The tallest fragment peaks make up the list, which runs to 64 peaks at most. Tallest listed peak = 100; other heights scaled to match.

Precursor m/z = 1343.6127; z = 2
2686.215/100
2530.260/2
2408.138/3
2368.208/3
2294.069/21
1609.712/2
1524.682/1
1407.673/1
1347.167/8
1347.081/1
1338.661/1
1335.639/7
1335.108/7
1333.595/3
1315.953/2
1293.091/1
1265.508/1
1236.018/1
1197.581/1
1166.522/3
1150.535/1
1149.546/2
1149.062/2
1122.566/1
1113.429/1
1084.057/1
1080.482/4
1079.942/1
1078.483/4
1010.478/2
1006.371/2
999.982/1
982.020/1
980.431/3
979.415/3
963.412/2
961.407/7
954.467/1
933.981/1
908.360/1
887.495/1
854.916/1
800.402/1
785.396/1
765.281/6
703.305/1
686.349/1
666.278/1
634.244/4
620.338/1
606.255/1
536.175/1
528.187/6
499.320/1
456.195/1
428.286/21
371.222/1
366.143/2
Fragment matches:
y4 428.286
y5 499.320
b6 634.244
b7 765.281
b9-18 961.407
b9 979.415
b10 1078.483
precursor-17(2+) 1335.108
y12 1335.639
y22 2294.069
y23 2408.138
precursor 2686.215
Shortlist:
1. DYNPGSMTIVSN(deam)ASC(cam)TTNC(cam)LAPLAK (confidence 0.70)
2. DYNPGSMTIVSNASC(cam)TTN(deam)C(cam)LAPLAK (confidence 0.05)
3. another sequence or form (confidence 0.25)
The peaks do not settle the modification site.

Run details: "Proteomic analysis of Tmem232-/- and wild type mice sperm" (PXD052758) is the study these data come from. Species sampled: Mus musculus. Conditions of this sample: material: sperm from caudal epididymis; time: 8 weeks old; multiplexed genotypes: Tmem232 knockout and wild type. Digestion protease: trypsin. Data were collected on timsTOF Pro. Fragment m/z values are singly charged equivalents where a charge could be assigned, and as recorded otherwise.